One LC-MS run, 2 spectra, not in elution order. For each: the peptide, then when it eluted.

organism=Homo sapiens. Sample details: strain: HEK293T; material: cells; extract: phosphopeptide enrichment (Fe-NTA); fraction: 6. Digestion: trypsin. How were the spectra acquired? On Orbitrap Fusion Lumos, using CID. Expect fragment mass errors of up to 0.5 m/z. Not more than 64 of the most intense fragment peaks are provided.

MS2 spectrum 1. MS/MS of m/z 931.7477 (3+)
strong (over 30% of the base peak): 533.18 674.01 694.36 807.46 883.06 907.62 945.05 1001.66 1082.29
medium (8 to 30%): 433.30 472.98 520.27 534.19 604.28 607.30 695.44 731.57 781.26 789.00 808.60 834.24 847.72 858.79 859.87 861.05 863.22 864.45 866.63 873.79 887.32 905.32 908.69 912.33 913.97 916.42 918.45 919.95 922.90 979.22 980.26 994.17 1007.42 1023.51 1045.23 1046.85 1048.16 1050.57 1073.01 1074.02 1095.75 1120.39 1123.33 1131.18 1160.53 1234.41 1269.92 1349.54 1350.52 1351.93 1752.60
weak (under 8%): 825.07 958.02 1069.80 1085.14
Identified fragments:
433.30	y2+
520.27	y3+
607.30	y4+
694.36	y5+
807.46	y6+
472.98	y7++
1160.53	y9+
674.01	y10++
731.57	y11++
789.00	y12++
907.62	y14++
1046.85	y16++
1095.75	y17++
1131.18	y18++
533.18	b3+
604.28	b4+
994.17	b15++
1050.57	b16++
1082.29	y18-H3PO4++
1234.41	b10-H3PO4+
1349.54	b11-H3PO4+
945.05	b15-H3PO4++
1001.66	b16-H3PO4++
1045.23	b17-H3PO4++
1085.14	b17-H2O++
916.42	b14-H2O++ or y15-H3PO4++
534.19	b3+ isotope
695.44	y5+ isotope
808.60	y6+ isotope
1350.52	b11-H3PO4+ isotope
Interpretation: (+229.16)-TSDAPYDS(+79.97)ADDWSEHISSSGK(+229.16), high
Eluted at 43.4 min

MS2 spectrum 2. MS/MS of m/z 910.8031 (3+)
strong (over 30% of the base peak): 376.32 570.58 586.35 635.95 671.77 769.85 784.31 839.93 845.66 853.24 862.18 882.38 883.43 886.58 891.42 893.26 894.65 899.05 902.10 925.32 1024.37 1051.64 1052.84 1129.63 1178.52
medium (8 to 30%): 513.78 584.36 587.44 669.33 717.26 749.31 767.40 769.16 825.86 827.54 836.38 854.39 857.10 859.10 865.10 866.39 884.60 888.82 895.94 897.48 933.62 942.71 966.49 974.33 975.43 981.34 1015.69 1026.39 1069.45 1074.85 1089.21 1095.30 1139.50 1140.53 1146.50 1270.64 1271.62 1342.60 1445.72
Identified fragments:
376.32	y1+
586.35	y3+
767.40	y4+
882.38	y5+
981.34	y6+
1095.30	y7+
853.24	y12++
974.33	y14++
584.36	b3+
1026.39	b7+
1139.50	b8+
1270.64	b9+
635.95	b9++
671.77	b10++
925.32	b14++
669.33	y4-H3PO4+
749.31	y4-H2O+
1089.21	y17-H3PO4++
866.39	b13-H2O++
933.62	b15-H3PO4++
784.31	b5+ or y5-H3PO4+
1178.52	y8-H3PO4+ or b18++
587.44	y3+ isotope
1140.53	b8+ isotope
1271.62	b9+ isotope
Interpretation: (+229.16)-ILQEAQNLMALT(+79.97)NVDT(+79.97)PLK(+229.16), high
Eluted at 109.4 min